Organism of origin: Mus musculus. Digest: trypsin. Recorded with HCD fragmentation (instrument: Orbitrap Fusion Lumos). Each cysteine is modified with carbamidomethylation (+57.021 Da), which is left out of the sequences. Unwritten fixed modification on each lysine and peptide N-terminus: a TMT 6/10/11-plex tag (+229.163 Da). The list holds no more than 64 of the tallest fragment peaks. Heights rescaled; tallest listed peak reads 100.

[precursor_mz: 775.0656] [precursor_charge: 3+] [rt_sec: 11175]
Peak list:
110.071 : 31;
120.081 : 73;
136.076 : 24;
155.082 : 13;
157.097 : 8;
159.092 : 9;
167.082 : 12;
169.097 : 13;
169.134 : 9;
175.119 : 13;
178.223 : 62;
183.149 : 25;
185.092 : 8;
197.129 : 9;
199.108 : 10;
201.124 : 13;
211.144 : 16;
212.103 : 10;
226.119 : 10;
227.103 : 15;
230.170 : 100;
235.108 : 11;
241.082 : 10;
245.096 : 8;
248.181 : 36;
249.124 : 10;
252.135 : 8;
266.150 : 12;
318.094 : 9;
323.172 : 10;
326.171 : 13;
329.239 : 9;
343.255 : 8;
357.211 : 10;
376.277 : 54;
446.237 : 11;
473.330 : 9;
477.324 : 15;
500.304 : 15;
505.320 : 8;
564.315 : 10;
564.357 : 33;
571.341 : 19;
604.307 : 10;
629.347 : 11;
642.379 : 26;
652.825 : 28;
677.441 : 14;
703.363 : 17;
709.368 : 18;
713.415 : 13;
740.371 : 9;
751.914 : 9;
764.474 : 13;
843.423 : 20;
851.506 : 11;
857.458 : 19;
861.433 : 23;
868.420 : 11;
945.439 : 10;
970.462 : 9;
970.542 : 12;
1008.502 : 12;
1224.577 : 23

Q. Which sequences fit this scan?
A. ETGWASFSEFTSSLSTK
Conf.: high
Alternatives: none

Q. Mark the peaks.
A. intact tag = 230.170, Imm-F = 120.081, y1 = 376.277, y3 = 564.357, b6 = 861.433, b9 = 1224.577, b6-H2O = 843.423, b4 = 703.363, y2 = 477.324, y4 = 677.441, y5 = 764.474, b7 = 1008.502, y6 = 851.506, Imm-W = 159.092

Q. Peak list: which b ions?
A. b4, b6, b7 and b9.

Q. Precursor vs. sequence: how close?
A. Computed m/z 775.0668, giving -1.5 ppm error.

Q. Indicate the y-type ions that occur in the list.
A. y1, y2, y3, y4, y5 and y6.